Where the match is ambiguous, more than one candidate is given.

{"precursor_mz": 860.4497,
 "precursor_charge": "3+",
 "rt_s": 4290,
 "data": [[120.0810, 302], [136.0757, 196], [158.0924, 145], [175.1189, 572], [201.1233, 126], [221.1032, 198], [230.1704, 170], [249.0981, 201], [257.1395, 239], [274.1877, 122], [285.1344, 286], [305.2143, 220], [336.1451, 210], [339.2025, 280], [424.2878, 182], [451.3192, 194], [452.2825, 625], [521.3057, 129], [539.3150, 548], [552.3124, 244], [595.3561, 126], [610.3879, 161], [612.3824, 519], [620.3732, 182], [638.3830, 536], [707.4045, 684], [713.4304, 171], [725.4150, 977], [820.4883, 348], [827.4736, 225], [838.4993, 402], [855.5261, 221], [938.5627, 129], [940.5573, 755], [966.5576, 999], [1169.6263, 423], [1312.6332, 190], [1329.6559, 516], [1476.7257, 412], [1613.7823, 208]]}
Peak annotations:
m/z 175.1189: y1 +R
m/z 274.1877: y2 +V
m/z 612.3824: y5 +PIQ
m/z 713.4304: y6 +T
m/z 827.4736: y7 +N
m/z 940.5573: y8 +L
m/z 1169.6263: y11 +GGD
m/z 1329.6559: y12 +C(cam)
m/z 1476.7257: y13 +F
m/z 1613.7823: y14 +H
m/z 452.2825: b1 +(tmtpro)-F
m/z 539.3150: b2 +S
m/z 638.3830: b3 +V
m/z 725.4150: b4 +S
m/z 838.4993: b5 +L
m/z 966.5576: b6 +Q
m/z 552.3124: b7²⁺ +H
m/z 158.0924: y1-NH3
m/z 595.3561: y5-NH3
m/z 1312.6332: y12-NH3
m/z 521.3057: b2-H2O
m/z 620.3732: b3-H2O
m/z 707.4045: b4-H2O
m/z 820.4883: b5-H2O
m/z 424.2878: a1
m/z 610.3879: a3
m/z 938.5627: a6
m/z 201.1233: SL internal
m/z 257.1395: HF-CO internal
m/z 285.1344: HF internal
m/z 339.2025: PIQ internal
m/z 120.0810: F immonium
m/z 305.2143: whole tag
Match: (tmtpro)-FSVSLQHFC(cam)GGDLNTPIQVR [very high, 99%]
Modified residues: a TMTpro tag on the N-terminus and carbamidomethylation on C9 | Chemical formula: C108[13C]7H180N30[15N]2O33S | Theoretical neutral mass: 2578.3287 Da | Precursor error: -0.5 ppm | Matched intensity: 90% | Backbone bonds with an ion: 15 of 19 | From protein: Copine-1 (Cpne1, D4A1R8) | Taxon: Rattus norvegicus | Neutral mass: 2578.327 Da

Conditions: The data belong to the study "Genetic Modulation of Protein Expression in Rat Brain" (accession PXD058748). Derived from Rattus norvegicus. Experimental condition: material: whole brain. Protease: trypsin. Setup: Orbitrap Fusion, HCD.